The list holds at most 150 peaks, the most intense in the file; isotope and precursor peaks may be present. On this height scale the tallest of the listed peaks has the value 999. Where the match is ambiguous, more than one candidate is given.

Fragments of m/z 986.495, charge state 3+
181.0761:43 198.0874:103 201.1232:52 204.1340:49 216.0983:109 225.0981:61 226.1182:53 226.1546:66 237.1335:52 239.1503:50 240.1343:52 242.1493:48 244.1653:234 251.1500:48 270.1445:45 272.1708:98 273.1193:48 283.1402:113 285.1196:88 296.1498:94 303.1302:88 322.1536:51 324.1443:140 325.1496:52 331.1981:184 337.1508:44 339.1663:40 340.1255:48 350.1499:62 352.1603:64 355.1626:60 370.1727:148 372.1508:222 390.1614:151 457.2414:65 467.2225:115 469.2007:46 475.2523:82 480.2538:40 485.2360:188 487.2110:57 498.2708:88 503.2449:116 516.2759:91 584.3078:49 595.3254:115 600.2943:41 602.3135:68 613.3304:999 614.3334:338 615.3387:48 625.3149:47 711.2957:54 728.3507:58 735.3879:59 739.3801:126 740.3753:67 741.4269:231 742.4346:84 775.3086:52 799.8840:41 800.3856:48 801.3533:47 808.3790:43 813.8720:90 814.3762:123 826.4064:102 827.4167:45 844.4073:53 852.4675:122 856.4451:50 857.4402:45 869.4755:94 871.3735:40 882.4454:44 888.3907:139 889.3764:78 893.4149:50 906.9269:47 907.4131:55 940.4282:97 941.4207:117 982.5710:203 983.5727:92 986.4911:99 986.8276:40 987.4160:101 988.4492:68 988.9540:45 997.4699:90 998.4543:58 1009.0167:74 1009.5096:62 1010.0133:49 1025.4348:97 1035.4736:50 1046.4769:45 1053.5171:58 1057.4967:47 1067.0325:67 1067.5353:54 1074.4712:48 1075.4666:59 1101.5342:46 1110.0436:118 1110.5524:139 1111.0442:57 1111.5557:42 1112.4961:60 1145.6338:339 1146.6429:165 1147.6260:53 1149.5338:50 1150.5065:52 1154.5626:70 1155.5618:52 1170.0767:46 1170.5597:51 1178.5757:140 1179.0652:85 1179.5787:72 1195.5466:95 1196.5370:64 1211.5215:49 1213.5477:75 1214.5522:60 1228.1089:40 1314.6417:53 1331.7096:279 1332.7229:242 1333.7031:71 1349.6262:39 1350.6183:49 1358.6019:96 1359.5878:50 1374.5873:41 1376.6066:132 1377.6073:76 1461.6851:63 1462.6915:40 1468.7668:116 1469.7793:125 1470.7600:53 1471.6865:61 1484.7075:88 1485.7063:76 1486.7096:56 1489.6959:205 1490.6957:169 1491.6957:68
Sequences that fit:
1. SSQSLVHSN[Deamidated]GNTYLHWYLQKPGQSPK, probability 98%
PTMs: deamidation on N9; Elemental formula: C132H197N37O41; Bond coverage: 21 of 25; Neutral mass: 2956.463 Da
Peak assignments:
y6+ 613.3304
y10+ 1145.6338
y6+ 13C 614.3334
y11+ 1331.7096
y11+ 13C 1332.7229
y2+ 244.1653
y7+ 741.4269
b4-H2O+ 372.1508
b14+ 1489.6959
y9+ 982.5710
b5-H2O+ 485.2360
y3+ 331.1981
b14+ 13C 1490.6957
y10+ 13C 1146.6429
b4+ 390.1614
internal-PGQS 370.1727
internal-HW 324.1443
y20++ 1178.5757
y19++ 13C 1110.5524
b13+ 1376.6066
b7+ 739.3801
y12+ 13C 1469.7793
b15++ 13C 814.3762
y8-NH3+ 852.4675
y19++ 1110.0436
b9+ 941.4207
y12+ 1468.7668
b5+ 503.2449
internal-PGQSP 467.2225
y6-H2O+ 595.3254
internal-PGQ 283.1402
internal-SQ 216.0983
internal-SQ-H2O 198.0874
b8+ 826.4064
parent+++ 986.4911
b13-H2O+ 1358.6019
b12-H2O+ 1195.5466
internal-HW-CO 296.1498
y8+ 869.4755
y9+ 13C 983.5727
y5+ 516.2759
b15++ 813.8720
b3+ 303.1302
b3-H2O+ 285.1196
y5-H2O+ 498.2708
y7+ 13C 742.4346
a5+ 475.2523
b13+ 13C 1377.6073
b12+ 1213.5477
y17++ 1009.0167
b6+ 602.3135
b17++ 988.4492
b14+ 13C2 1491.6957
y2-H2O+ 226.1546
y17++ 13C 1009.5096
internal-WY 350.1499
b14-H2O+ 1471.6865
internal-HS 225.0981
b12+ 13C 1214.5522
b11+ 1112.4961
b10+ 998.4543
internal-HWY 487.2110
y19++ 13C2 1111.0442
internal-SL 201.1232
internal-VH 237.1335
internal-HW 13C 325.1496
internal-WY-CO 322.1536
b13-NH3+ 1359.5878
b6-H2O+ 584.3078
y17++ 13C2 1010.0133
internal-GNT 273.1193
internal-LH 251.1500
internal-HSN[Deamidated] 340.1255
y6+ 13C2 615.3387
internal-LQ 242.1493
b16++ 906.9269
y19-NH3++ 1101.5342
y20-NH3++ 1170.0767
b17++ 13C 988.9540
b8+ 13C 827.4167
y19++ 13C3 1111.5557
internal-YLHW 600.2943
parent+++ 13C 986.8276
y21++ 1228.1089

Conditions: Protease used: trypsin. The peptide ions were fragmented by HCD; the mass spectrometer was Q Exactive.